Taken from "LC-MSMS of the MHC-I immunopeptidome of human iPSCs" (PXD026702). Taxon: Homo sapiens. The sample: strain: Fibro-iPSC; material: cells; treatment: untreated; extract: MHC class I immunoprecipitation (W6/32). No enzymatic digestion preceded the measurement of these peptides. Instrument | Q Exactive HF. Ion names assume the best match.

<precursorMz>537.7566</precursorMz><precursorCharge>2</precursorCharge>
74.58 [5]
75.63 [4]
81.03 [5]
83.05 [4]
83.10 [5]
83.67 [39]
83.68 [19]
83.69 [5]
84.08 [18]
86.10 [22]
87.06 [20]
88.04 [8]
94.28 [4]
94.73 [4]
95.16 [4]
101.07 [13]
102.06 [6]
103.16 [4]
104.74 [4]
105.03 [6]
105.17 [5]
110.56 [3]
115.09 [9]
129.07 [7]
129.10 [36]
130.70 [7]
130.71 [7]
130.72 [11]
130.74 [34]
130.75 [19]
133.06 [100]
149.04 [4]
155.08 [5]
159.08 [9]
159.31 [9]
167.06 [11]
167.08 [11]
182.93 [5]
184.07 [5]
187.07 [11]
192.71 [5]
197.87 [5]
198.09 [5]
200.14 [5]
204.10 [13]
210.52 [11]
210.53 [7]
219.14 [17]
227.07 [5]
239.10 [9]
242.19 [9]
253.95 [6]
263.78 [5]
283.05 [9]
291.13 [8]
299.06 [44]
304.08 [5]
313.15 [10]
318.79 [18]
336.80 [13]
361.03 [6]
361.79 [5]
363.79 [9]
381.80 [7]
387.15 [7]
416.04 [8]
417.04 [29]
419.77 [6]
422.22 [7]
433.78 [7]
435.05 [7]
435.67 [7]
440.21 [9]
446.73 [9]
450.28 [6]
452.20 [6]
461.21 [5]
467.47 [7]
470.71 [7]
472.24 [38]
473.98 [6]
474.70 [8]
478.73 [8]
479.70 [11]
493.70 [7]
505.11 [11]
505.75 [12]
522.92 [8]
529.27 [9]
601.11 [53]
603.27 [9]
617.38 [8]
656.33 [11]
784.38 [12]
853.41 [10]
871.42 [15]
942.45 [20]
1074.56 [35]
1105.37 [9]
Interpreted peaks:
m/z 84.08: immonium K-NH3
m/z 86.10: immonium L/I
m/z 87.06: immonium N
m/z 88.04: immonium D
m/z 101.07: immonium Q
m/z 133.06: y1
m/z 187.07: y2-NH3
m/z 204.10: y2
m/z 242.19: b2
m/z 291.13: y3
m/z 313.15: int PSQ
m/z 472.24: b4
m/z 603.27: y6
m/z 656.33: b6
m/z 784.38: b7
m/z 853.41: b8-H2O
m/z 871.42: b8
m/z 942.45: b9
Peptide call: LKDDPSQSAN
ID confidence: high, 99%
Modifications: none; Precursor mass error: -0.3 ppm; Share of listed intensity explained: 30%; Bond coverage: 6 of 9; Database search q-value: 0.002; From protein: Immunoglobulin G-binding protein A (spa, P38507); Order not shown by the fragments: L1-K2, P5-S6